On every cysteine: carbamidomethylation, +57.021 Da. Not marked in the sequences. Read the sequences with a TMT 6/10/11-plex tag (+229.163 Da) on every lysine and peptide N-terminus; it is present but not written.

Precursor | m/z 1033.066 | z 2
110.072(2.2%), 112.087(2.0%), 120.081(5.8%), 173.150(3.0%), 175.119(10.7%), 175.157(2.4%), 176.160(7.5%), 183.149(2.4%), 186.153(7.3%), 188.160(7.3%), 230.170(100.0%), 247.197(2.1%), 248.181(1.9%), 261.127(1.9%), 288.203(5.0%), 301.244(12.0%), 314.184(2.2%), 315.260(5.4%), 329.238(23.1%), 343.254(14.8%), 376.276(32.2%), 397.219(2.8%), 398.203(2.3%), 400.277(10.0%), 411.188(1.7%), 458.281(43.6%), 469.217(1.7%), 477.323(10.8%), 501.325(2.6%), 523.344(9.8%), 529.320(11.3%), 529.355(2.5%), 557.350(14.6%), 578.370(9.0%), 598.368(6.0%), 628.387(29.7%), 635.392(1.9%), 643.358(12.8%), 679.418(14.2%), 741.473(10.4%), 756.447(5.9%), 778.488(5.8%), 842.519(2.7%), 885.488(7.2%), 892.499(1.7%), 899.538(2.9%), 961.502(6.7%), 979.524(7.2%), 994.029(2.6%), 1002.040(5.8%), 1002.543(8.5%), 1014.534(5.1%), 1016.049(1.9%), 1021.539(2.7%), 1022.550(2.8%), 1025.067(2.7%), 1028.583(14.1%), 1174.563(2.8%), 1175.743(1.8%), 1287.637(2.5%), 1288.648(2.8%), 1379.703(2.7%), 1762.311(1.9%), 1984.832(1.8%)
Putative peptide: VAENLEECIVTTTK
Certainty: almost certain
PTMs: only the fixed ones
Chemical formula: C83[13C]8H155N19[15N]2O30S
Calculated mass: 2064.1179 Da
Intensity explained: 49%
Backbone bonds with an ion: 13 of 13
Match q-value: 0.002
Protein match: Titin (Ttn, A2ASS6)
Observed mass: 2064.117 Da
Residues the ladder does not order: none
Peak identities: tag ion = 230.170 | a1 = 301.244 | b1 = 329.238 | y1 = 376.276 | b2 = 400.277 | y2 = 477.323 | a3 = 501.325 | b3 = 529.320 | y3 = 578.370 | b4 = 643.358 | y4 = 679.418 | b5 = 756.447 | y5 = 778.488 | b6 = 885.488 | b7 = 1014.534 | b8 = 1174.563 | b9 = 1287.637 | b9 M+1 = 1288.648

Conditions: The sample is from Mus musculus. Recorded for this sample: strain: C57BL/6 background; material: tibialis anterior muscle; health: mixed: healthy and Duchenne muscular dystrophy models; time: 80 weeks of age; multiplexed genotypes: wild type, mdx, mdx52 (3 mice each); fraction: IEF fraction 35. Digestion enzyme: trypsin. Tandem mass spectra were obtained on Q Exactive by means of HCD fragmentation.